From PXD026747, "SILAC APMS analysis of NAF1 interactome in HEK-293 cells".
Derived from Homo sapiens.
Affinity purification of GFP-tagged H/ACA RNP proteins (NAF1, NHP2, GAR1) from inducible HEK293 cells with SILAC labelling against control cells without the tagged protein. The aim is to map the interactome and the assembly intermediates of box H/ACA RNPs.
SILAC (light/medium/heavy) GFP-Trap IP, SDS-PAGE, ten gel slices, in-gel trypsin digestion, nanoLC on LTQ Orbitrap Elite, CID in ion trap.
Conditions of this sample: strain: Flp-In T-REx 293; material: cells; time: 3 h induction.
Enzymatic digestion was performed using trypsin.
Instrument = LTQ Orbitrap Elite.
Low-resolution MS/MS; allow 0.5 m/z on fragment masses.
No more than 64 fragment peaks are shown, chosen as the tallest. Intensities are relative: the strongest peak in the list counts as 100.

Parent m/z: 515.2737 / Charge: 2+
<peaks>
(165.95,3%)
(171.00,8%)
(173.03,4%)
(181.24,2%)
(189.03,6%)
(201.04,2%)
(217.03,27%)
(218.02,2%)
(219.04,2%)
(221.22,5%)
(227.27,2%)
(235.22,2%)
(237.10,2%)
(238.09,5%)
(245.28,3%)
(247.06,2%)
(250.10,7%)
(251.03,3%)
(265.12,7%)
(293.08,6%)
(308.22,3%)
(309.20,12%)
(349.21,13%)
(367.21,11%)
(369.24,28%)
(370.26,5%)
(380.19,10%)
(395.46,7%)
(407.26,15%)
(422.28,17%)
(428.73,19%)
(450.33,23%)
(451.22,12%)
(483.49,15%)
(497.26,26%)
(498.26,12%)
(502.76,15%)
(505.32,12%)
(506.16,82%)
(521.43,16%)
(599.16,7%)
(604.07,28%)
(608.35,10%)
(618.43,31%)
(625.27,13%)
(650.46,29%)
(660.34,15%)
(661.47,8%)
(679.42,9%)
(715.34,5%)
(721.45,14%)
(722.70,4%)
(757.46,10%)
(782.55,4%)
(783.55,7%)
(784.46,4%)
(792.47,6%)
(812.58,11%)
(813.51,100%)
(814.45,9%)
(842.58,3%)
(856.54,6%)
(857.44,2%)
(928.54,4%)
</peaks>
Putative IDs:
- TDYEVLASK[+4.0251], 99%
Modified residues: a SILAC label on K9; Calculated mass: 1028.5328 Da; Explained intensity: 45%; Backbone bonds with an ion: 7 of 8; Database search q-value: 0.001; Taxon: Homo sapiens; Measured neutral mass: 1028.533 Da
Interpreted peaks:
| m/z | ion |
|---|---|
| 217.03 | b2 |
| 221.22 | y2-NH3 |
| 238.09 | y2 |
| 309.20 | y3 |
| 380.19 | b3 |
| 407.26 | y7^2+ |
| 422.28 | y4 |
| 506.16 | precursor-H2O^2+ |
| 521.43 | y5 |
| 608.35 | b5 |
| 650.46 | y6 |
| 721.45 | b6 |
| 792.47 | b7 |
| 813.51 | y7 |
| 814.45 | y7 iso1 |
| 928.54 | y8 |